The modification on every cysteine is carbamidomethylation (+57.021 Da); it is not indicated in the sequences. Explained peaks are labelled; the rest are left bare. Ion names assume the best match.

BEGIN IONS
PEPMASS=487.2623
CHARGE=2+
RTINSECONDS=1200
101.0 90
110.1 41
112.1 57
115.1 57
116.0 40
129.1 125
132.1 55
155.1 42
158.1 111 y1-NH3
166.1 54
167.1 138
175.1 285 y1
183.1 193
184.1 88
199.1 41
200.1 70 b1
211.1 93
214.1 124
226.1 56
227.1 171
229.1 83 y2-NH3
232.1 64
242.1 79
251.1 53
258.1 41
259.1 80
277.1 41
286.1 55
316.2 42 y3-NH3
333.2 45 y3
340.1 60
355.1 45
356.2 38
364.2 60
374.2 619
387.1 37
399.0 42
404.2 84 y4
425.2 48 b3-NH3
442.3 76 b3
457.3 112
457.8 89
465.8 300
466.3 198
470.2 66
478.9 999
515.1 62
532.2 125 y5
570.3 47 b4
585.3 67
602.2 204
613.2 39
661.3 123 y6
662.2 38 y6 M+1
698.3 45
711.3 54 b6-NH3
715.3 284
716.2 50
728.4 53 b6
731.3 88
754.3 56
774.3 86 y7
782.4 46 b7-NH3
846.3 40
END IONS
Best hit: (+43.01)-RIEQASAR 0.90
Modifications: carbamylation on the N-terminus
Error: -0.0 ppm
Matched intensity: 21%
From protein: Phage shock protein A (pspA, P0AFM7)
Position in protein: 60-67
Taxon: Escherichia coli
Residues whose order the peaks leave open: none

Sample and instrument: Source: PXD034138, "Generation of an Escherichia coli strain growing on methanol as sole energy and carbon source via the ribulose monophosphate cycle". Taxon: Escherichia coli. Conditions of this sample: material: cells. The enzyme used for digestion was trypsin. The spectra were recorded on Orbitrap Fusion Lumos. MS2 resolution: low (0.5 m/z tolerance).